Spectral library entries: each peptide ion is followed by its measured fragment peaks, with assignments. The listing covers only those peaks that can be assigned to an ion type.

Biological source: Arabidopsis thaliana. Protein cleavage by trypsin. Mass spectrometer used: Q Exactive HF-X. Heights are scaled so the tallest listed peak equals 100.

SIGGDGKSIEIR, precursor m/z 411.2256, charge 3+
[112.087, 14] imm(R-NH3)
[158.092, 38] y1-NH3
[173.129, 100] a2
[175.119, 24] y1
[201.124, 7] b2
[288.203, 22] y2
[417.244, 7] y3
[516.277, 44] y10 2+
[530.328, 9] y4
[617.361, 49] y5
[802.477, 9] y7
Reliability: 0.99